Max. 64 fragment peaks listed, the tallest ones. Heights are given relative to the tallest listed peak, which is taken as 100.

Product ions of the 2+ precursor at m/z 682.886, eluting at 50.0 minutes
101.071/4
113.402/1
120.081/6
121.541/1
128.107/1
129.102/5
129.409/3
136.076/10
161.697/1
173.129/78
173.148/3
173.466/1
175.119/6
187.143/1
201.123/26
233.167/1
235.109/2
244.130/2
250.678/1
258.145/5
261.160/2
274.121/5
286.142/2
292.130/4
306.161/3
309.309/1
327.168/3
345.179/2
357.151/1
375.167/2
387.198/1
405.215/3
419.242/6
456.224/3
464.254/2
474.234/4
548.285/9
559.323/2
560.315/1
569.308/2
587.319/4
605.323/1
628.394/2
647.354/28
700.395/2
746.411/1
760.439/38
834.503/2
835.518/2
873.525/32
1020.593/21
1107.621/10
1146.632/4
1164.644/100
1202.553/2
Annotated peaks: {"y1": 175.119, "y2": 306.161, "y3": 419.242, "y4": 548.285, "y5": 647.354, "y6": 760.439, "y7": 873.525, "y8": 1020.593, "y9": 1107.621, "y10": 1164.644, "b2": 201.123, "b3": 258.145, "b4": 345.179, "b6": 605.323, "y10-H2O": 1146.632, "b4-H2O": 327.168, "b5-H2O": 474.234, "b6-H2O": 587.319, "b7-H2O": 700.395, "a2": 173.129, "internal SF": 235.109, "internal VGS": 244.130, "internal FL": 261.160, "internal GSF-H2O": 274.121, "internal GSF": 292.130, "internal GSFL": 405.215, "immonium F": 120.081}
Leading candidate: TVGSFLIVELMR
Assignment confidence: 99%
Other contenders: none close
Chemical formula: C62H105N15O17S
Calculated mass: 1363.7534 Da
Explained intensity: 87%
Cleavages seen: 10 of 11
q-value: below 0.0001
Protein: N(4)-(Beta-N-acetylglucosaminyl)-L-asparaginase (Celly_1845, F0RC34)
Position in protein: 249-260
Organism: Cellulophaga lytica
Observed mass: 1363.757 Da
Residues whose order the peaks leave open: T1-V2

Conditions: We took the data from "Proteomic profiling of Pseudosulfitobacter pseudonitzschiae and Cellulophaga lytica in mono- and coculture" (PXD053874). Species in the dataset: Cellulophaga lytica and Pseudosulfitobacter pseudonitzschiae. Proteolytic enzyme: trypsin. Acquisition: HCD on Orbitrap Exploris 480.